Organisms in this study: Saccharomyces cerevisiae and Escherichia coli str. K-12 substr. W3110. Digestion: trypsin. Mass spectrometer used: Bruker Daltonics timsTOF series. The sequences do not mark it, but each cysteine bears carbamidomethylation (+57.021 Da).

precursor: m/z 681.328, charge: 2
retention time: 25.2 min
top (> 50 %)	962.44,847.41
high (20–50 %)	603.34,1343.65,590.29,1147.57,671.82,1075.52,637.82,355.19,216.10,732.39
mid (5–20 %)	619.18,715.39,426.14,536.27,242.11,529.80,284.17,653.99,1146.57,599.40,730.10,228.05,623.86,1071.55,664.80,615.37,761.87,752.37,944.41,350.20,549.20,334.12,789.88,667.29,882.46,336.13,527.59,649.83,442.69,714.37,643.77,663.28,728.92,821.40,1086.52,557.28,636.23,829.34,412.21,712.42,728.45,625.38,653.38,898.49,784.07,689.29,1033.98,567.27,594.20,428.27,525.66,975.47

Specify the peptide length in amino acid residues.
It contains 12 residues.

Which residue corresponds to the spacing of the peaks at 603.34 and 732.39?
Here the gap is 129.05, a match for glutamate (E) with its residue mass of 129.04.

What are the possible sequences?
TNALDDESVIER 0.99

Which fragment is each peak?
ion	m/z
b2	216.10
y5	603.34
y6-H2O	714.37
y6	732.39
y7	847.41
y8	962.44
y9	1075.52
y10	1146.57

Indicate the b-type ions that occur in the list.
b2.

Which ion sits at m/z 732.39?
m/z 732.39 is due to y6, that is, the last 6 residues (ESVIER), charge 1+.

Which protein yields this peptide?
PTS system mannitol-specific EIICBA component (mtlA, P00550, Escherichia coli), residues 608 to 619.